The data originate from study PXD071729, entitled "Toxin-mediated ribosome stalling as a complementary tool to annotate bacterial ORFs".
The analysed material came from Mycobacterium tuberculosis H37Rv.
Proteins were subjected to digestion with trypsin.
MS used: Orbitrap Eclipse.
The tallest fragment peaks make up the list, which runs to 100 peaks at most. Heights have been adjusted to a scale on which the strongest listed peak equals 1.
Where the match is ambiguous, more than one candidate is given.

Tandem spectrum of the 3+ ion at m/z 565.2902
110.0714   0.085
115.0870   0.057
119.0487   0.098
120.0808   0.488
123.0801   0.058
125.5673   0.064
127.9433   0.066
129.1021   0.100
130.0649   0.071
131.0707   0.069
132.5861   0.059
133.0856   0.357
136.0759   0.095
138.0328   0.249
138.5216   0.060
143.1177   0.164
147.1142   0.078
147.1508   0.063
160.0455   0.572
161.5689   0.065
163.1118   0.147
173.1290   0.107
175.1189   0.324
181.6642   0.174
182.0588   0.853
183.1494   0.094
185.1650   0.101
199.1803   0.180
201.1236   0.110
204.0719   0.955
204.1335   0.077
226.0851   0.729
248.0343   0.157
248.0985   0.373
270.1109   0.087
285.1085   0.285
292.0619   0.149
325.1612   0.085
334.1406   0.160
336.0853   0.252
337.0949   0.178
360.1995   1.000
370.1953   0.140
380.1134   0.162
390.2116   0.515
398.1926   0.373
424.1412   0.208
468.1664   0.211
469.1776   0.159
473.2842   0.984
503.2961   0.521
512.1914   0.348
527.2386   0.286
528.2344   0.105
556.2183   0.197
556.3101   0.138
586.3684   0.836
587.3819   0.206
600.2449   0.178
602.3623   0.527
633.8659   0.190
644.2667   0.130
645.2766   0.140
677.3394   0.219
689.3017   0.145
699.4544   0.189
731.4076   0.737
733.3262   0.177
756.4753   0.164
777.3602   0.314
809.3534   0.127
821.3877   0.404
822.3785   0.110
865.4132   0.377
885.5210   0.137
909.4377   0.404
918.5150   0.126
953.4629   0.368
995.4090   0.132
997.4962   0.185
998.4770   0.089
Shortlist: {"AAFGEFADEGLLIGQR": "fairly confident"}
Molecular formula: C76H116N20O24; Backbone bonds with an ion: 7 of 15; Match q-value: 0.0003; Source protein: Epimerase family protein Rv2216 (Rv2216, P9WGP7); Observed mass: 1692.849 Da
What each peak is: 115.0870 a(2); 120.0808 imm(F); 175.1189 y(1); 334.1406 int. FGE; 360.1995 y(3); 473.2842 y(4); 586.3684 y(5); 699.4544 y(6); 756.4753 y(7); 809.3534 b(8); 885.5210 y(8); 995.4090 b(10)